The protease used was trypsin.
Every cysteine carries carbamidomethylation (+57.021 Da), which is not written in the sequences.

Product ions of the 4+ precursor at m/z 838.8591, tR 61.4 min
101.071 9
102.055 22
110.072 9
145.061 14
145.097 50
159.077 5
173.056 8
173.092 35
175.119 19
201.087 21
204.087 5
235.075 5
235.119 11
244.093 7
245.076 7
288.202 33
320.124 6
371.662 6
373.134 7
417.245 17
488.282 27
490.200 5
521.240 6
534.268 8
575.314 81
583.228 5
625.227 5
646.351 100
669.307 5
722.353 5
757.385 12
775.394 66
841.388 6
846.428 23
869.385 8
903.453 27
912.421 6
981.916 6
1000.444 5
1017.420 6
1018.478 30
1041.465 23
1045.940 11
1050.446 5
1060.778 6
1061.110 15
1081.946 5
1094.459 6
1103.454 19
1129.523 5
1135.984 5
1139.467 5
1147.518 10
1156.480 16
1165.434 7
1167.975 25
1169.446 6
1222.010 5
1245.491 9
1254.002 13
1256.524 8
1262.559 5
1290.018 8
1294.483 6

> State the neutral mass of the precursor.
3351.407 Da; that is (m/z − 1.00728) times 4.

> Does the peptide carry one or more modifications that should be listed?
Yes. Modification list: oxidation on M3 and deamidation on N22.

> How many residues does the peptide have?
Residues: 31.

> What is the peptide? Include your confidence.
1. TAM[Oxidation]STPHVAEPAENEHDEQDEN[Deamidated]GAEASAELR 95%

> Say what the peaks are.
y1 +R = 175.119, y2 +L = 288.202, y3 +E = 417.245, y4 +A = 488.282, y5 +S = 575.314, y6 +A = 646.351, y7 +E = 775.394, y8 +A = 846.428, y9 +G = 903.453, y10 +N[Deamidated] = 1018.478, y11 +E = 1147.518, y12 +D = 1262.559, y21 2+ = 1156.480, y23 2+ +AE = 1256.524, y29 3+ = 1060.778, b2 +TA = 173.092, b3 +M[Oxidation] = 320.124, b7 2+ = 371.662, b8 +V = 841.388, b9 +A = 912.421, b10 +E = 1041.465, b10 2+ = 521.240, b18 2+ = 981.916, b19 2+ +Q = 1045.940, b20 2+ +D = 1103.454, b21 2+ +E = 1167.975, b23 2+ +N[Deamidated]G = 1254.002, y7-H2O = 757.385, y11-H2O = 1129.523, b5-H2O = 490.200, b20-H2O 2+ = 1094.459, b23-NH3 2+ = 1245.491, a2 = 145.097, int N[Deamidated]G-CO = 145.061, int AS = 159.077, int N[Deamidated]G = 173.056, int AE = 201.087, int M[Oxidation]S = 235.075, int PH = 235.119, int EN = 244.093, int DE = 245.076, int ENE = 373.134, int PHVAE = 534.268, imm Q = 101.071, imm E = 102.055, imm H = 110.072, y29 3+ M+1 = 1061.110

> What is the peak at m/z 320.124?
m/z 320.124 = b3; the first 3 residues (TAM), charge 1+.

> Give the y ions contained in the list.
y1, y2, y3, y4, y5, y6, y7, y8, y9, y10, y11, y12, y21, y23 and y29.